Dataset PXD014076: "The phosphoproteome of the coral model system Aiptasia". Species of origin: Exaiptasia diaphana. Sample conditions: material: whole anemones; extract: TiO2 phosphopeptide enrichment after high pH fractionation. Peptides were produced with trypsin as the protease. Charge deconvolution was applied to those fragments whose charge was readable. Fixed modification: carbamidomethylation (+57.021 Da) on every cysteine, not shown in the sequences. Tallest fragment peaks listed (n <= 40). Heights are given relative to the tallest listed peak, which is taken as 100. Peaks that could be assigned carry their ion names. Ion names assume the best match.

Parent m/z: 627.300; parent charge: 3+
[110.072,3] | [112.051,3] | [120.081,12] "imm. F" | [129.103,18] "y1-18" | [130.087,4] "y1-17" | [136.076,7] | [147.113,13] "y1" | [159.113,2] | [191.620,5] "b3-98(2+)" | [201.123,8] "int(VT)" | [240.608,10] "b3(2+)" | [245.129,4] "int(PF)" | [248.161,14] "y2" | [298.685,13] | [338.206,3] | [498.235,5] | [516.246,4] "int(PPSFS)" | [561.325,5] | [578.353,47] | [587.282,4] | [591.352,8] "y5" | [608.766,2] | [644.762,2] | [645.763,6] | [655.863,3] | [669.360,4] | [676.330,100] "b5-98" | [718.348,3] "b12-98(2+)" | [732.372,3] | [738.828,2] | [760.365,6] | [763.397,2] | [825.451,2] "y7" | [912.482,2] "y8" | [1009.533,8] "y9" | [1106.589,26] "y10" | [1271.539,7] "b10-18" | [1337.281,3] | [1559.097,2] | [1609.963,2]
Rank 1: RRS[Phospho]LT[Phospho]PPSFSPFVTK
Conf.: secure, 98%
PTMs: phosphorylation on S3 and phosphorylation on T5
Elemental formula: C79H128N22O27P2
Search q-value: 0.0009
Measured neutral mass: 1878.878 Da
Stretches of unproven order: R1-S3, L4-T5, F9-S10, P11-V13